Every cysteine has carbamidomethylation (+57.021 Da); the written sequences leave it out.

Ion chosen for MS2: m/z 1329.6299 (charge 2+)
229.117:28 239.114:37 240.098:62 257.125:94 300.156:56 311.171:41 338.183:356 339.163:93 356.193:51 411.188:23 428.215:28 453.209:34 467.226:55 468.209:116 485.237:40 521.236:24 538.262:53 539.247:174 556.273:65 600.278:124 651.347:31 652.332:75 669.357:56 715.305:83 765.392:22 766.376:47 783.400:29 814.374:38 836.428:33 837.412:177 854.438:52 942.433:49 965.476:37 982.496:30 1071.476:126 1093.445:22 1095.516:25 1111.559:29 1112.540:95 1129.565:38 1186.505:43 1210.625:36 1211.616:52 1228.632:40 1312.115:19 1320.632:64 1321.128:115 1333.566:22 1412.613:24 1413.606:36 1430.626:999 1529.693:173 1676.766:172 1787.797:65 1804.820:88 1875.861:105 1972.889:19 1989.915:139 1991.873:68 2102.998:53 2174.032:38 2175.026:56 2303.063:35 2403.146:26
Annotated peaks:
y2 +YR: 338.183
y3 +D: 453.209
y4 +F: 600.278
y5 +D: 715.305
y6 +V: 814.374
y7 +Q: 942.433
y8 +E: 1071.476
y9 +D: 1186.505
y10 +F: 1333.566
y11 +P: 1430.626
y12 +V: 1529.693
y13 +F: 1676.766
y14 +Q: 1804.820
y15 +A: 1875.861
y16 +N: 1989.915
y17 +L: 2102.998
y18 +A: 2174.032
y19 +E: 2303.063
b2 +QQ: 257.125
b3 +V: 356.193
b4 +E: 485.237
b5 +A: 556.273
b6 +L: 669.357
b7 +N: 783.400
b8 +A: 854.438
b9 +Q: 982.496
b10 +F: 1129.565
b11 +V: 1228.632
y11-H2O: 1412.613
y11-NH3: 1413.606
y14-NH3: 1787.797
y16-NH3: 1972.889
b2-H2O: 239.114
b2-NH3: 240.098
b3-NH3: 339.163
b4-H2O: 467.226
b4-NH3: 468.209
b5-H2O: 538.262
b5-NH3: 539.247
b6-H2O: 651.347
b6-NH3: 652.332
b7-H2O: 765.392
b7-NH3: 766.376
b8-H2O: 836.428
b8-NH3: 837.412
b9-NH3: 965.476
b10-H2O: 1111.559
b10-NH3: 1112.540
b11-H2O: 1210.625
b11-NH3: 1211.616
p-H2O 2+: 1320.632
int VE: 229.117
int VEA: 300.156
int QVEA: 428.215
p-H2O 2+ isotope: 1321.128
y18 isotope: 2175.026
Peptide: QQVEALNAQFVPFDEQVDFDYR
Est. probability: 99%
Lower-ranked matches: none in contention
Modified residues: none; Elemental formula: C120H172N30O39; Theoretical neutral mass: 2657.2398 Da; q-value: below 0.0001; Protein match: Glycosyltransferase (GPY51_00300, A0A6L9JIB6); Position in protein: 42-63; Protein's organism: Photorhabdus laumondii; Neutral mass: 2657.245 Da

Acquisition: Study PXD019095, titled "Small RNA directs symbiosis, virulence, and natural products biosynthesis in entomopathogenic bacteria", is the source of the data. Derived from Photorhabdus laumondii. Proteins were digested with trypsin. For these measurements the instrument was Q Exactive.